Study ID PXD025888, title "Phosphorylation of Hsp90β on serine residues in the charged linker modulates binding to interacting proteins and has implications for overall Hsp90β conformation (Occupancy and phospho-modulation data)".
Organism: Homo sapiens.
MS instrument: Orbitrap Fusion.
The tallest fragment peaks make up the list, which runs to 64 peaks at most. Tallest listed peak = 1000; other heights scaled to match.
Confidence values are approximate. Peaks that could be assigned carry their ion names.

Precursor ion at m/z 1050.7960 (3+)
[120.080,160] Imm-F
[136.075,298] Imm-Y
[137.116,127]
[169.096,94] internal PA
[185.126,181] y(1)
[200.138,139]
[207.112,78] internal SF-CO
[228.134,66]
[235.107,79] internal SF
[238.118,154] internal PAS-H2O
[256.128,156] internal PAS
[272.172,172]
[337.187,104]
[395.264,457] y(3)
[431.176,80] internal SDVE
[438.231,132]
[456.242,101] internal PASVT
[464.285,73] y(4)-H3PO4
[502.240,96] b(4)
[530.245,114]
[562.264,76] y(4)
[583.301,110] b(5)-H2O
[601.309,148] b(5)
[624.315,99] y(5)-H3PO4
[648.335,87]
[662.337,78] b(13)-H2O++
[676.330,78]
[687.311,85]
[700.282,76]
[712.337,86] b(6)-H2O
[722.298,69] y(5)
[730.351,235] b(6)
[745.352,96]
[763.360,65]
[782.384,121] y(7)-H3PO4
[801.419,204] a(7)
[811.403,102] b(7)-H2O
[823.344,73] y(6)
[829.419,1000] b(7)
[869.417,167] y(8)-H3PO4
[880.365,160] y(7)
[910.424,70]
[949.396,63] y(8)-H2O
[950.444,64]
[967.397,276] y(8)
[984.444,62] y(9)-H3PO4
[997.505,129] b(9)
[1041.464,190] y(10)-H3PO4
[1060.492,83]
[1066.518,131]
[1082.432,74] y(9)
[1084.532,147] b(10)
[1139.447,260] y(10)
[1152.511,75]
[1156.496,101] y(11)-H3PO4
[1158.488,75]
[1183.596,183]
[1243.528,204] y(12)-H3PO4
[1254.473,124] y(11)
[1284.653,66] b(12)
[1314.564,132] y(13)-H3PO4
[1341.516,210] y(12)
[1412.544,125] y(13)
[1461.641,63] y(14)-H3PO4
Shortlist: {"K[+8.0142]YSDVEVPASVTGYSFASDGDSGTC[+57.0215]S[+79.9663]PLR[+10.0083]": "99%"}
Molecular formula: C118[13C]12H199N28[15N]6O52PS | Monoisotopic mass: 3149.3656 Da | Precursor error: +0.2 ppm | Intensity explained: 78% | Backbone bonds with an ion: 19 of 28